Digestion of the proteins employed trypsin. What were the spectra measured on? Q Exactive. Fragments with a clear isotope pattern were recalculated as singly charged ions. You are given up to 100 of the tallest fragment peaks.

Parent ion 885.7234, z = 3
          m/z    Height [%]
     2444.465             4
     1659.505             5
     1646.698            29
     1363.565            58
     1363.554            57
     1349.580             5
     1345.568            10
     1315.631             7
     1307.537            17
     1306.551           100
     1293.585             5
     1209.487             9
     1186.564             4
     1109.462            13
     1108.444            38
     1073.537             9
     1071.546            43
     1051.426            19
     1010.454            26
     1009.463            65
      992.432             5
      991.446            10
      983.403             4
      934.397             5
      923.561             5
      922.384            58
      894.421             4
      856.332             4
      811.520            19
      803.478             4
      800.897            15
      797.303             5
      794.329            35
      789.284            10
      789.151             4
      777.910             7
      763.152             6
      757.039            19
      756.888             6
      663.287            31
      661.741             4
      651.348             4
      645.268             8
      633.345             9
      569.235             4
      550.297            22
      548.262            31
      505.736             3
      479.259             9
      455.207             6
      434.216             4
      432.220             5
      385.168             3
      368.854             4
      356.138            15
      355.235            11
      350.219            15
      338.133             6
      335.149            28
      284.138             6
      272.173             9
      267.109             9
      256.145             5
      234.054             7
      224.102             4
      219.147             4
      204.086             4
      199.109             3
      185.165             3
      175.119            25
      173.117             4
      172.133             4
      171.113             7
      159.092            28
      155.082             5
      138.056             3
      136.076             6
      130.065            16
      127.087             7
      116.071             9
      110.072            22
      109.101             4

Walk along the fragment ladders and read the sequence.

Precursor neutral mass is 2654.148 Da (m/z 885.7234, charge state 3+).

Here is the y series, read from the C-terminus and starting from water plus a proton (19.018):
y1 175.119: +156.101 = R
y2 335.149: +160.030 = C(+57.02)
y3 434.216: +99.067 = V
y4 548.262: +114.046 = N
y5 663.287: +115.025 = D
y6 794.329: +131.042 = M
y7 922.384: +128.055 = Q
y8 1051.426: +129.042 = E
y9 1108.444: +57.018 = G
y10 1209.487: +101.043 = T
y11 1306.551: +97.064 = P
y12 1363.565: +57.014 = G
y14 1646.698: +283.133 = tentatively P + W, order unknown
Delta (MH+ - last y): 1008.46 = unidentified residues

Here is the b series, read from the N-terminus and starting from a proton (1.007):
b 350.219: +349.212 = unidentified residues
b 479.259: +129.040 = E
b 550.297: +71.038 = A
b 651.348: +101.051 = T
b 894.421: +243.073 = tentatively D + Q, or E + N, order unknown
b 1009.463: +115.042 = D

From these steps alone: [gap 349.212]EAT[gap 243.073]D[gap 283.133]GPTGEQMDNVC(+57.02)R.

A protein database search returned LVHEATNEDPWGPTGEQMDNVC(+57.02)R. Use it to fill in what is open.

349.212 = LVH (calculated 349.211)
243.073 = NE (calculated 243.086)
283.133 = PW (calculated 283.132)
Calculated mass 2654.149 Da; observed 2654.148 Da.

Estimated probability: 99%
Fragment ions: y_1 (175.119), y_2 (335.149), y_3 (434.216), y_4 (548.262), y_5 (663.287), y_6 (794.329), y_7 (922.384), y_8 (1051.426), y_9 (1108.444), y_10 (1209.487), y_11 (1306.551), y_12 (1363.565), y_14 (1646.698), b_3 (350.219), b_4 (479.259), b_5 (550.297), b_6 (651.348), b_8 (894.421), b_9 (1009.463), y_5-H2O (645.268), y_12-H2O (1345.568), b_9-H2O (991.446), b_9-NH3 (992.432), a_2 (185.165), int(GP-CO) (127.087), int(GP) (155.082), int(PT-CO) (171.113), int(PT) (199.109), int(PW-CO) (256.145), int(HE) (267.109), int(PW) (284.138), int(PTGE) (385.168), imm. H (110.072), imm. W (159.092)